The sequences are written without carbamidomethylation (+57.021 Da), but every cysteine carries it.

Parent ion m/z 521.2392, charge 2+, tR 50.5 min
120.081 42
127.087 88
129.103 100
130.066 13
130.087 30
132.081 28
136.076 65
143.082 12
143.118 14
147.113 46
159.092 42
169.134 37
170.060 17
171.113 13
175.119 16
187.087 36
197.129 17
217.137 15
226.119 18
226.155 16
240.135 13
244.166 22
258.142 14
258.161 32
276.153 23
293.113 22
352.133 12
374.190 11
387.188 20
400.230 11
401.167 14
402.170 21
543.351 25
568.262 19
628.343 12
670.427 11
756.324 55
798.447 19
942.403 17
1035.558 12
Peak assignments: 147.11 y1 +K, 276.15 y2 +E, 568.26 y4 +YE, 756.32 y6 +GM, 942.40 y7 +W, 129.10 y1-H2O, 130.09 y1-NH3, 258.14 y2-H2O, 387.19 y3-H2O, 258.16 a2, 352.13 int. GMY, 136.08 imm(Y), 159.09 imm(W)
Assignment: VWGMYEEK
Reliability: confident
Lower-ranked matches: none in contention
PTMs: none
Elemental formula: C48H68N10O14S
Calculated monoisotopic mass: 1040.4637 Da

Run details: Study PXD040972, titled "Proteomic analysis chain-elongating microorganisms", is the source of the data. Experimental condition: organism: Clostridium kluyveri-dominated enrichment culture; material: cell pellet; medium: mineral medium. Digest: trypsin. Instrument = Q Exactive; fragmentation = HCD.